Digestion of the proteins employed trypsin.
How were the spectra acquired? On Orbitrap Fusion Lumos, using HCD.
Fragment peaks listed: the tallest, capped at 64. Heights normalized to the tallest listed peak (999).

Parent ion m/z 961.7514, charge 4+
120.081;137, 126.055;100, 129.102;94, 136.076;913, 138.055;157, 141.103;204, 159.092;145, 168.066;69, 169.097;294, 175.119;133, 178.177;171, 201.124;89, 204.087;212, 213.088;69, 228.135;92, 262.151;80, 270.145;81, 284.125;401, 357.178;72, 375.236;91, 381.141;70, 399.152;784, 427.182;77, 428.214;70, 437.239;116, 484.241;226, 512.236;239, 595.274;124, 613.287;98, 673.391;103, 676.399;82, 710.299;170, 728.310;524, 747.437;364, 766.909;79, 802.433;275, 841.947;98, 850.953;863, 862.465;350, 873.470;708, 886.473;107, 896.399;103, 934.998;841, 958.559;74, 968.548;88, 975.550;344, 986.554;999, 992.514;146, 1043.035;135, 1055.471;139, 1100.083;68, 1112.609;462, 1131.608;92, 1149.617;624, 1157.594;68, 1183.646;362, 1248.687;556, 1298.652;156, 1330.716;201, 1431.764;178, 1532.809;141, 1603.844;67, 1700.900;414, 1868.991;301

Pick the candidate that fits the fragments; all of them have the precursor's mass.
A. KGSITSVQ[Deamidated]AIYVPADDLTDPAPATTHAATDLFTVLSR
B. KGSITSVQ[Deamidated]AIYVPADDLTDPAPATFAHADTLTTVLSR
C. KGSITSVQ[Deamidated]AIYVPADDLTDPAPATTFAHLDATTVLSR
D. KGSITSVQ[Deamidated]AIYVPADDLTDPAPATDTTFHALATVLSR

Answer: C
b and y ions with a match: 23 for A, 23 for B, 29 for C and 22 for D.

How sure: 95%
What each peak is: {"y1+": 175.119, "y2+": 262.151, "y3+": 375.236, "y6+": 676.399, "y7+": 747.437, "y8+": 862.465, "y9+": 975.550, "y10+": 1112.609, "y11+": 1183.646, "y12+": 1330.716, "y13+": 1431.764, "y14+": 1532.809, "y14++": 766.909, "y15+": 1603.844, "y16+": 1700.900, "y16++": 850.953, "y17++": 886.473, "y18+": 1868.991, "y18++": 934.998, "y19++": 992.514, "y20++": 1043.035, "y25++": 1298.652, "b7+": 673.391, "b8+": 802.433, "b9+": 873.470, "b9++": 437.239, "b10+": 986.554, "b11+": 1149.617, "b12+": 1248.687, "y16-H2O++": 841.947, "b2-NH3+": 169.097, "b10-H2O+": 968.548, "b11-H2O+": 1131.608, "a10+": 958.559, "internal SI": 201.124, "internal DP": 213.088, "internal PAT": 270.145, "internal PAD": 284.125, "internal PADD": 399.152, "internal PADDL": 512.236, "internal PADDLT": 613.287, "imm. F": 120.081, "imm. Y": 136.076}